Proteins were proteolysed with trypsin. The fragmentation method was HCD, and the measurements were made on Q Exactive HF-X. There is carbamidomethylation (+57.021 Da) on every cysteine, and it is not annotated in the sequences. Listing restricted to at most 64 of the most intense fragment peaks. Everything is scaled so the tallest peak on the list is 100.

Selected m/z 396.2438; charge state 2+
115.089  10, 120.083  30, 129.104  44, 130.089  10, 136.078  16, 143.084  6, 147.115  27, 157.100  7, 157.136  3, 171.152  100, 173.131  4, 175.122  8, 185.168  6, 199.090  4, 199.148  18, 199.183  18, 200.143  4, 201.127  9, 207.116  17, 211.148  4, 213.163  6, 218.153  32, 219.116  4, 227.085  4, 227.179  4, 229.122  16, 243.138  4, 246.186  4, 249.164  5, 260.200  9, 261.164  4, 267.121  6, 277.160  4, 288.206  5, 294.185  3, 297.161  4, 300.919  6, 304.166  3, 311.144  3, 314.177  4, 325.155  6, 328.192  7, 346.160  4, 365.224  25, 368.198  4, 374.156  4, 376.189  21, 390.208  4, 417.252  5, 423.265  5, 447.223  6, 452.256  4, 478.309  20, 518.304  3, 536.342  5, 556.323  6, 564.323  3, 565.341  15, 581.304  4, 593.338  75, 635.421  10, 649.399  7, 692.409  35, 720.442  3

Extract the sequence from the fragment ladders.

Precursor m/z 396.2438 at 2+ works out to 790.473 Da neutral mass.

The y series goes from the C-terminus, and its starting value is water plus a proton (19.018):
y1 147.115: +128.097 = K
y2 218.153: +71.038 = A
y3 365.224: +147.071 = F
y4 478.309: +113.085 = L/I
y5 593.338: +115.029 = D
y6 692.409: +99.071 = V
What remains between the final y ion and the whole peptide (MH+)? 99.07 = V

For the b series, read from the N-terminus and start from a proton (1.007):
b2 199.148: +198.141 = possibly V + V
b3 314.177: +115.029 = D

It matches VVDLFAK, which is 790.459 Da by calculation. Note that the steps do not separate L from I.

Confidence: confident
Peak assignments:
- 147.115: y(1)
- 218.153: y(2)
- 365.224: y(3)
- 478.309: y(4)
- 593.338: y(5)
- 692.409: y(6)
- 199.148: b(2)
- 314.177: b(3)
- 129.104: y(1)-H2O
- 130.089: y(1)-NH3
- 200.143: y(2)-H2O
- 201.127: y(2)-NH3
- 556.323: b(5)-H2O
- 171.152: a(2)
- 219.116: internal-FA
- 229.122: internal-DL
- 261.164: internal-LF
- 328.192: internal-VDL
- 120.083: F immonium